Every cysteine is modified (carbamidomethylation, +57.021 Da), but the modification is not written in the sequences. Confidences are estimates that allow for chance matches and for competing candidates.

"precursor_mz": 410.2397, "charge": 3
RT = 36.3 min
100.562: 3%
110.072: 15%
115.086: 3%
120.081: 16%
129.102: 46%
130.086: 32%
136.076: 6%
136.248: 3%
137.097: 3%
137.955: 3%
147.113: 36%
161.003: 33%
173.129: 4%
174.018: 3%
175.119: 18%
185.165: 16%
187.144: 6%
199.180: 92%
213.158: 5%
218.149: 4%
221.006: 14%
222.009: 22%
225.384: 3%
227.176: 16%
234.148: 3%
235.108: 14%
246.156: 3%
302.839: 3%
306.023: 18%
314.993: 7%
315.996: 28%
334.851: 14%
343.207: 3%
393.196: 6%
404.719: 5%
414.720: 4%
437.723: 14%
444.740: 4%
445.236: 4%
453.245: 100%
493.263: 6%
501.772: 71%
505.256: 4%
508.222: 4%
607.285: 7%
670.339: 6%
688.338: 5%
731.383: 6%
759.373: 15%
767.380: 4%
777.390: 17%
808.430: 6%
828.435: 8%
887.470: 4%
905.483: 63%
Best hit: LIPPFREASAK (prob. 99%)
Elemental formula: C57H93N15O15 | Monoisotopic mass: 1227.6976 Da | Matched intensity: 61% | Bond coverage: 6 of 10 | Protein match: Formimidoyltransferase-cyclodeaminase (FTCD, O95954) | Residues: 394-404 | Protein's organism: Homo sapiens
Peak annotations: [(120.081, "Imm-F"), (129.102, "y1-H2O"), (130.086, "y1-NH3"), (147.113, "y1"), (199.180, "a2"), (218.149, "y2"), (227.176, "b2"), (334.851, "y9+++"), (404.719, "y7++"), (453.245, "y8++"), (493.263, "y9-NH3++"), (501.772, "y9++"), (505.256, "y5"), (688.338, "int. PFREAS"), (808.430, "y7"), (887.470, "y8-H2O"), (905.483, "y8")]

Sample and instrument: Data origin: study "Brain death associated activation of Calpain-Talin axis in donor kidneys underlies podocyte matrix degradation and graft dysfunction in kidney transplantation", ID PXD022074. The biological material was derived from Homo sapiens. Conditions of this sample: run type: fraction series; material: kidney cortex biopsy, pooled; fraction: gel slice 12. The protease here was trypsin. Note that the instrument was Q Exactive HF.